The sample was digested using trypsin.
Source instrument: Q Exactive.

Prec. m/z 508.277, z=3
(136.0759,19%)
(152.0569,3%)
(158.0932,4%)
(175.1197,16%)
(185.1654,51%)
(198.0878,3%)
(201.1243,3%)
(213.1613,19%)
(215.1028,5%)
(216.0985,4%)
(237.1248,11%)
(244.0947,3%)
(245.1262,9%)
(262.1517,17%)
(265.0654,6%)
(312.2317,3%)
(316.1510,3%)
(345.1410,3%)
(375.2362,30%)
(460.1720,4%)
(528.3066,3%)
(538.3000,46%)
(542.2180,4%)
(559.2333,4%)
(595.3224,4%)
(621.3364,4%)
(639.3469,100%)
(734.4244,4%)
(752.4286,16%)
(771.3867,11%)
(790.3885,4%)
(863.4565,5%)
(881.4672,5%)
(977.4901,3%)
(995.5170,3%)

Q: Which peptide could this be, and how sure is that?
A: VIVDTNELTYISR, probability 0.99

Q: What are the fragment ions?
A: y1 +R = 175.12 | y2 +S = 262.15 | y3 +I = 375.24 | y4 +Y = 538.30 | y5 +T = 639.35 | y6 +L = 752.43 | y7 +E = 881.47 | y8 +N = 995.52 | b2 +VI = 213.16 | b3 +V = 312.23 | b5 +DT = 528.31 | b7 +NE = 771.39 | y1-NH3 = 158.09 | y2-NH3 = 245.13 | y5-H2O = 621.34 | y6-H2O = 734.42 | y7-H2O = 863.46 | y8-H2O = 977.49 | a2 = 185.17 | TN-H2O internal = 198.09 | IS internal = 201.12 | VD internal = 215.10 | TN internal = 216.10 | NE internal = 244.09 | VDT internal = 316.15 | TNE internal = 345.14 | DTNE internal = 460.17 | Imm-Y = 136.08

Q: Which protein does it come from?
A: Elongation factor P (efp, P0C103), residues 173 to 185.

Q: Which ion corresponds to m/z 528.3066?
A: The ion b5 accounts for m/z 528.3066: the first 5 residues (VIVDT), charge 1+.

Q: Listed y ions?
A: y1, y2, y3, y4, y5, y6, y7 and y8.

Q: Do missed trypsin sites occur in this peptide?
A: No missed sites.